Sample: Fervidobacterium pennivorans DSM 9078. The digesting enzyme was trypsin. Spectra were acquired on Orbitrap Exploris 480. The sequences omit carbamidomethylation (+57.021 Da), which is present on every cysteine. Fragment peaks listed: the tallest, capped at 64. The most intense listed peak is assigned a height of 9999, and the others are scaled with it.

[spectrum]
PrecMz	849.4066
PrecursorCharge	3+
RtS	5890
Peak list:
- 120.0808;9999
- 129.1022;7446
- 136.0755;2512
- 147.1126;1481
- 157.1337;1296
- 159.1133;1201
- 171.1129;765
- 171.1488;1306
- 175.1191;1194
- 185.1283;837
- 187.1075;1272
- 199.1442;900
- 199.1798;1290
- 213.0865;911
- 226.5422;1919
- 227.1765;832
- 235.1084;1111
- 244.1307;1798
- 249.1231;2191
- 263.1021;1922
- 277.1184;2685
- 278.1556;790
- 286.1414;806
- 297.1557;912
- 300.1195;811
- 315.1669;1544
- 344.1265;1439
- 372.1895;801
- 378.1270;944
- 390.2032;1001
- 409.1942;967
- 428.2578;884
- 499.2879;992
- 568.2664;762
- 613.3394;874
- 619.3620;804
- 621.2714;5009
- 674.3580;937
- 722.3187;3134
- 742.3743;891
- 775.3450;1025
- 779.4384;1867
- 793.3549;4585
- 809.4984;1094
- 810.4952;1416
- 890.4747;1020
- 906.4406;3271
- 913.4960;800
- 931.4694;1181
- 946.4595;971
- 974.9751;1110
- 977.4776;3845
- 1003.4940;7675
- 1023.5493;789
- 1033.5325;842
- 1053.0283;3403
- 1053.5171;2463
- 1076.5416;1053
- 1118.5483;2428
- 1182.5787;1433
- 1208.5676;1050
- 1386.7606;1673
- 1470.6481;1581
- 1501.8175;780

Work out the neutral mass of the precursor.
2545.198 Da, found by subtracting 1.00728 from the m/z and multiplying the difference by 3.

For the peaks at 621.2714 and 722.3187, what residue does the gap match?
The observed gap, 101.0473, agrees with the residue mass of threonine (T), 101.0477.

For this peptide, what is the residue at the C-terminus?
K, lysine.

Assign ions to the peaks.
y(1) (147.11), y(2) (278.16), y(3) (409.19), y(5) (621.27), y(6) (722.32), y(7) (793.35), y(8) (906.44), y(9) (977.48), y(10) (1076.54), b(3) (315.17), b(4) (428.26), b(5) (499.29), b(6) (613.34), b(7) (742.37), b(9) (946.46), b(11) (1208.57), b(13) (1470.65), y(1)-18 (129.10), y(7)-18 (775.35), b(3)-18 (297.16), b(19)-17(2+) (1003.49), int(IA-28) (157.13), int(VA) (171.11), int(IA) (185.13), int(PD) (213.09), int(FD-28) (235.11), int(DK) (244.13), int(FD) (263.10), int(DVA) (286.14), int(PDM) (344.13), int(DFD) (378.13), Imm-F (120.08)

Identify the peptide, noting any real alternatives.
ADKIANEGFFDFDVAIATPDMMK (99%)

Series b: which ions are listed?
b3, b4, b5, b6, b7, b9, b11 and b13.

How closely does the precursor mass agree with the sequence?
Theoretical m/z = 849.4029, thus error = +4.3 ppm.

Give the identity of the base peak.
m/z 120.0808 is Imm-F: the immonium ion of phenylalanine.